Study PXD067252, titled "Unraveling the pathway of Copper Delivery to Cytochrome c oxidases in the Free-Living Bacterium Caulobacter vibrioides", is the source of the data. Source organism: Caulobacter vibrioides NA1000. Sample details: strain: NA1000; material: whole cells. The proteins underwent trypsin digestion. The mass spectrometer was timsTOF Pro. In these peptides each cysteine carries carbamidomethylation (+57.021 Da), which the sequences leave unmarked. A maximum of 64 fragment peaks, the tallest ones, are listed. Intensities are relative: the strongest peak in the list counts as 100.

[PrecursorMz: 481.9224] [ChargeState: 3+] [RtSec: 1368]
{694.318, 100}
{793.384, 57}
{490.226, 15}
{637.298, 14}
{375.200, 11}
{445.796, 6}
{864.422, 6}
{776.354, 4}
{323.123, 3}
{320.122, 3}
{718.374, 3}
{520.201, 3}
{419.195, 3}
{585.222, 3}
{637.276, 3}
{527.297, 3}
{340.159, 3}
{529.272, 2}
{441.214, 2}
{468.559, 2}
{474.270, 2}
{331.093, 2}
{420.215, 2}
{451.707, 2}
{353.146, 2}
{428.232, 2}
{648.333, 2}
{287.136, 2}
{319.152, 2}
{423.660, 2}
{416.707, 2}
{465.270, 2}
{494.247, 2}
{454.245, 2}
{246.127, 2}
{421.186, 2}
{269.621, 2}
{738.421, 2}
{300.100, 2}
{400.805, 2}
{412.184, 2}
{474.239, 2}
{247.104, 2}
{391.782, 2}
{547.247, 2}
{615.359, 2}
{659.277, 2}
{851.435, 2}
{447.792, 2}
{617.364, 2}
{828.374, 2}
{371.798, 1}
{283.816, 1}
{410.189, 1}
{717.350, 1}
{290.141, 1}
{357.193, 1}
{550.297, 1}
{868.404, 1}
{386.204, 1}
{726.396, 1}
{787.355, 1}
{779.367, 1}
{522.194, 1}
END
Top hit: RGIEAAQAGAACLR [tentative]
Precursor neutral mass: 1442.745 Da
Peak identities:
454.245,b10-H2O 2+
527.297,b5
718.374,y7
726.396,b7